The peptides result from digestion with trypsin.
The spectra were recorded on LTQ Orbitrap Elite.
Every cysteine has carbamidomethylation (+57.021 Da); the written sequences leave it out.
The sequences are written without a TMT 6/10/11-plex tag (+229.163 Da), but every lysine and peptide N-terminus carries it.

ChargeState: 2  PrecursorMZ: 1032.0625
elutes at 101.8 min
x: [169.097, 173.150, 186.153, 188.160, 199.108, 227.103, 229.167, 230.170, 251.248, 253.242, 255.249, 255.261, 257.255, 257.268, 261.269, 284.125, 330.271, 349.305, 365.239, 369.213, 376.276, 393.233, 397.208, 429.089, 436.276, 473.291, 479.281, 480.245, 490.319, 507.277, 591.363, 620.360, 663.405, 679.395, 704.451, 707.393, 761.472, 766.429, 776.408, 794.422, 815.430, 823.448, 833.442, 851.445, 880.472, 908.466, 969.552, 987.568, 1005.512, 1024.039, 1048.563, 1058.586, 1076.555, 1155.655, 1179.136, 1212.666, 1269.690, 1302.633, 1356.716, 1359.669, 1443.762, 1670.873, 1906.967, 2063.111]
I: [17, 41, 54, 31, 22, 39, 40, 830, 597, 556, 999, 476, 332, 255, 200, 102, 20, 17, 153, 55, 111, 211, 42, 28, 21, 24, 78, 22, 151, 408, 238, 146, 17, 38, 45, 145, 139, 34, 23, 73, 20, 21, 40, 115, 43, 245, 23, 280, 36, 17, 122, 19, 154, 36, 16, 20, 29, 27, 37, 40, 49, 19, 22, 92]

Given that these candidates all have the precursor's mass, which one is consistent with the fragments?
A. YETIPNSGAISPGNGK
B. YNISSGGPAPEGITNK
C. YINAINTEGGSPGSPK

YNISSGGPAPEGITNK, option B.

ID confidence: 99%
Explained peaks: 376.28 (y1), 490.32 (y2), 591.36 (y3), 704.45 (y4), 761.47 (y5), 987.57 (y7), 1155.66 (y9), 1212.67 (y10), 1269.69 (y11), 1356.72 (y12), 1443.76 (y13), 1670.87 (y15), 393.23 (b1), 507.28 (b2), 620.36 (b3), 707.39 (b4), 794.42 (b5), 851.45 (b6), 908.47 (b7), 1005.51 (b8), 1076.56 (b9), 1302.63 (b11), 1359.67 (b12), 473.29 (y2-NH3), 969.55 (y7-H2O), 776.41 (b5-H2O), 833.44 (b6-H2O), 365.24 (a1), 479.28 (a2), 679.40 (a4), 766.43 (a5), 823.45 (a6), 880.47 (a7), 1048.56 (a9), 2063.11 (prec), 284.13 (internal-PEG), 397.21 (internal-PEGI), 230.17 (tag ion)